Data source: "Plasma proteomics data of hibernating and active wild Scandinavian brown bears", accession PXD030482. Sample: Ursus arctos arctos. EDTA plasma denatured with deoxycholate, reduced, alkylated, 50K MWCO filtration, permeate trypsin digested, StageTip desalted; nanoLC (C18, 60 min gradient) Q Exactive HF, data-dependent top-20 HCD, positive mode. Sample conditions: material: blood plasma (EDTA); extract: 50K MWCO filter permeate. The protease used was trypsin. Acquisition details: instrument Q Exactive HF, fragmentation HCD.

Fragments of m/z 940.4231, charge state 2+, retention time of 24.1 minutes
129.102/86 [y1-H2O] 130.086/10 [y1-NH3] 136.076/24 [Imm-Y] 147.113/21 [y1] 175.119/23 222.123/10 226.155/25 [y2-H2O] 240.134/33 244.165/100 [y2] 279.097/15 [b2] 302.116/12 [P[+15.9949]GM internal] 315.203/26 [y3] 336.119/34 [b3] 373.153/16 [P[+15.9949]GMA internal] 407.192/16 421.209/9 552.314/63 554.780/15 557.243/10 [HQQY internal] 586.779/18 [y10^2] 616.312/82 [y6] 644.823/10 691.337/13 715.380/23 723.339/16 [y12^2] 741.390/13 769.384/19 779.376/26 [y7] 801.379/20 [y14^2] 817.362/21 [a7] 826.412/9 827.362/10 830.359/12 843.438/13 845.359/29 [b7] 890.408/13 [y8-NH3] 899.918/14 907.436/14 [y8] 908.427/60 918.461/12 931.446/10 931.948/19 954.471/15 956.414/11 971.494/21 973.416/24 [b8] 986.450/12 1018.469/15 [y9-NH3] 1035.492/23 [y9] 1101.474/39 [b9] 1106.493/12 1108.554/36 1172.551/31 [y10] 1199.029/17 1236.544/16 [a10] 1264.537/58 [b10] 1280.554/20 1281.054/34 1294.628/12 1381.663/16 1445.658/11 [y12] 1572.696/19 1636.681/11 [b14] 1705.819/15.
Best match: YN[+0.9840]GVSWHQQYP[+15.9949]GMAPK [likely, 80%]; YN[+0.9840]GVSWHQQYPGM[+15.9949]APK [long shot, 20%]